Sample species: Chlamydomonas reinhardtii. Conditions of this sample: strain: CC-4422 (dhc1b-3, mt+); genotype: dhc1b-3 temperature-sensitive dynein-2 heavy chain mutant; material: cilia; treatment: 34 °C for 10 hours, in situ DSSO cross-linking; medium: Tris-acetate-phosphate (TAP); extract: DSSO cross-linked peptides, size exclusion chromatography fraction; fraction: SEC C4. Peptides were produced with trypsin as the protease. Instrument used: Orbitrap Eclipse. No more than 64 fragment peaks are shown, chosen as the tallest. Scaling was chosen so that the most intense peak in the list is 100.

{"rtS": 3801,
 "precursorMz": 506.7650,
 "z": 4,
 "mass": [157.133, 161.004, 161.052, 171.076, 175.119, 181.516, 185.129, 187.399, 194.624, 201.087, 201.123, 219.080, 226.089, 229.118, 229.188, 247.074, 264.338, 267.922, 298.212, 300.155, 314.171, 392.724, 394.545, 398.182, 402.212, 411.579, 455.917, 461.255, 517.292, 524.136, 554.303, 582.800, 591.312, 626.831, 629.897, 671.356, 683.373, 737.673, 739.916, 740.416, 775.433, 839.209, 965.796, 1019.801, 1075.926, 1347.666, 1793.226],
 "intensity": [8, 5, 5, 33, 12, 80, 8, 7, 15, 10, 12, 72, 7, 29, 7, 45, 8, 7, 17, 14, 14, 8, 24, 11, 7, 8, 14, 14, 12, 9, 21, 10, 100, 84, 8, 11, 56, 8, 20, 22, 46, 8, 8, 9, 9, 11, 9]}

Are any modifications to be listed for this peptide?
No, nothing to report.

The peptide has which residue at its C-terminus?
Arginine (R).

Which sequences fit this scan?
DMVEALLAPYHLPADGRR
Assignment confidence: secure

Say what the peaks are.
{"157.133": "int AL-28", "175.119": "y1", "185.129": "int AL", "194.624": "y3^2+", "201.087": "int EA", "201.123": "int VE-28", "219.080": "a2", "229.118": "int VE", "247.074": "b2", "298.212": "int ALL", "300.155": "int VEA", "314.171": "int EAL", "392.724": "y7^2+", "394.545": "y10^3+", "398.182": "int PYH", "455.917": "y12^3+", "461.255": "y8^2+", "517.292": "y14^3+", "582.800": "y10-17^2+", "591.312": "y10^2+", "626.831": "y11^2+", "671.356": "y6", "683.373": "y12^2+", "739.916": "y13^2+", "740.416": "y13^2+ 13C", "775.433": "y14^2+"}